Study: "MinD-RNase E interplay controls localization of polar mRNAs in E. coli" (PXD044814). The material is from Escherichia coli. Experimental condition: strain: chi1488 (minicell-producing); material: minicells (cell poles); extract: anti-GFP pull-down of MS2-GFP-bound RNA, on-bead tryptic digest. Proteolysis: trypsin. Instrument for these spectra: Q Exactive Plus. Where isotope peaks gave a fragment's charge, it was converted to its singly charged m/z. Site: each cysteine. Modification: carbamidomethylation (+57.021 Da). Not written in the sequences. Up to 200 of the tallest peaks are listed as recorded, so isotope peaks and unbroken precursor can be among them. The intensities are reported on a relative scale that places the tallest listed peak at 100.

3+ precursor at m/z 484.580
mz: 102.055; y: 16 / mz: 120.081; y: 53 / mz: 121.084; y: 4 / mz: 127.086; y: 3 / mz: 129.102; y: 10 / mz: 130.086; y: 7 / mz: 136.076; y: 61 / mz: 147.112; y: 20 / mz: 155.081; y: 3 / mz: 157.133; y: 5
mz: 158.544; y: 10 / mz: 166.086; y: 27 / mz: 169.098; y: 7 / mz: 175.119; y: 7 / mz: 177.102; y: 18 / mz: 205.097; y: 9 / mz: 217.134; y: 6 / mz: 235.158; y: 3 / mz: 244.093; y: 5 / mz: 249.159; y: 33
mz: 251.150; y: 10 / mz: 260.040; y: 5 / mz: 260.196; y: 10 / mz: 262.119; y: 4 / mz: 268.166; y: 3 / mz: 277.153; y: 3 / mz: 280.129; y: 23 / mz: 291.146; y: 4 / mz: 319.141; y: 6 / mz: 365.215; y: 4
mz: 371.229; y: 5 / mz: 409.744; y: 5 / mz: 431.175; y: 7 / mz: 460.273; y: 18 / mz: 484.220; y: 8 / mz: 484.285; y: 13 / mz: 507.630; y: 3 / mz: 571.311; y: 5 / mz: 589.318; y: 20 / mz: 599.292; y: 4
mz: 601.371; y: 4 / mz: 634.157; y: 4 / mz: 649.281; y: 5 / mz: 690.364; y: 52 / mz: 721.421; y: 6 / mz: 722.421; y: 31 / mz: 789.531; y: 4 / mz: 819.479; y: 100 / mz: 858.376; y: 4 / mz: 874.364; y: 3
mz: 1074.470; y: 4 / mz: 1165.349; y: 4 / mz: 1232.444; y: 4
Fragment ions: 102.06 (Imm-E), 129.10 (y1-H2O), 130.09 (y1-NH3), 136.08 (Imm-Y), 147.11 (y1), 244.09 (int GGE), 249.16 (a2), 260.20 (y2), 277.15 (b2), 371.23 (y3-H2O), 431.18 (int TEAE), 460.27 (y4), 571.31 (y5-H2O), 589.32 (y5), 649.28 (b6), 690.36 (y6)
Peptide call: YLGGEELTEAEIK
Certainty: firm, 99%
Modified residues: none
Formula: C64H102N14O24
Calculated monoisotopic mass: 1450.7191 Da
Share of listed intensity explained: 40%
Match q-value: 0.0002
Source protein: Elongation factor G (fusA, P0A6N0)
Protein positions: 237-249
Organism: Escherichia coli